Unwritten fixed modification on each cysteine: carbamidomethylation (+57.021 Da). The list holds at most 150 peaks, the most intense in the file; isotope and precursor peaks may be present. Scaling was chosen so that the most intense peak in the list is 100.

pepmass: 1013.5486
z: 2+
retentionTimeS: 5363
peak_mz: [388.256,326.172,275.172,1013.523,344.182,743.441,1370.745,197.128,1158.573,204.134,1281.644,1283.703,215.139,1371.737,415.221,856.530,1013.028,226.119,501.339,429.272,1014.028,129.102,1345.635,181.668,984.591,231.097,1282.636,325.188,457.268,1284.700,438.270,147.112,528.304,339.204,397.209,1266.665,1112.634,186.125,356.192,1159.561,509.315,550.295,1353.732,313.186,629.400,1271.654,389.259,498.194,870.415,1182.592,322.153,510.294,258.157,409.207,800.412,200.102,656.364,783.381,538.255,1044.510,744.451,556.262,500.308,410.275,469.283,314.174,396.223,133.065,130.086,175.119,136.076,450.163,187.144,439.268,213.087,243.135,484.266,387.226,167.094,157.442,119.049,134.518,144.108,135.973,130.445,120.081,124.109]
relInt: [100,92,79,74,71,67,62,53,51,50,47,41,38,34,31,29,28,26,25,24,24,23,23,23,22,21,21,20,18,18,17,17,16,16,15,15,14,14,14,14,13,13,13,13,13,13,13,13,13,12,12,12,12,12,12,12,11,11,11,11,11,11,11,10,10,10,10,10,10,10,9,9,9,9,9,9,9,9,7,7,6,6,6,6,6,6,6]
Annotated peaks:
| m/z | ion |
|---|---|
| 147.11 | y(1) +K |
| 204.13 | y(2) +G |
| 275.17 | y(3) +A |
| 388.26 | y(4) +L |
| 501.34 | y(5) +I |
| 629.40 | y(6) +Q |
| 743.44 | y(7) +N |
| 856.53 | y(8) +I |
| 984.59 | y(9) +Q |
| 1112.63 | y(10) +Q |
| 1283.70 | y(12) +GN |
| 1370.75 | y(13) +S |
| 215.14 | b(2) +LT |
| 344.18 | b(3) +E |
| 457.27 | b(4) +I |
| 528.30 | b(5) +A |
| 656.36 | b(6) +Q |
| 800.41 | b(8) +SG |
| 129.10 | y(1)-H2O |
| 130.09 | y(1)-NH3 |
| 186.13 | y(2)-H2O |
| 1266.67 | y(12)-NH3 |
| 1353.73 | y(13)-NH3 |
| 197.13 | b(2)-H2O |
| 326.17 | b(3)-H2O |
| 510.29 | b(5)-H2O |
| 783.38 | b(8)-NH3 |
| 187.14 | a(2) |
| 429.27 | a(4) |
| 500.31 | a(5) |
| 200.10 | int AQ |
| 213.09 | int TE-H2O |
| 231.10 | int TE |
| 243.14 | int EI |
| 313.19 | int IAQ |
| 314.17 | int EIA |
| 356.19 | int QIN |
| 415.22 | int TEIA |
| 389.26 | y(4) iso1 |
| 744.45 | y(7) iso1 |
| 1284.70 | y(12) iso1 |
| 1371.74 | y(13) iso1 |
Putative peptide: LTEIAQSGNQQINQILAGK
Match confidence: almost certain
PTMs: none; Elemental formula: C86H148N26O30; Calculated mass: 2025.0855 Da; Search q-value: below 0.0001; Protein's organism: Mycobacterium tuberculosis; Neutral mass: 2025.083 Da

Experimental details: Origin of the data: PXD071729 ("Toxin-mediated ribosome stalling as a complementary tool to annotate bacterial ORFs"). The sample derives from Mycobacterium tuberculosis H37Rv. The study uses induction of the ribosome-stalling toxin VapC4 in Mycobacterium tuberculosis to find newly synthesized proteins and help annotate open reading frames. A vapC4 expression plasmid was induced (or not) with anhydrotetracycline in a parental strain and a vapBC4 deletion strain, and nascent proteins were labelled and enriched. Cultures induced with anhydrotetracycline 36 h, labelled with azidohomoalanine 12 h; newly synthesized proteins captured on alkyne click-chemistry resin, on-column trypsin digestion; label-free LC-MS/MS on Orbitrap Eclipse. Proteins were digested with trypsin. The peptides were measured on Orbitrap Eclipse.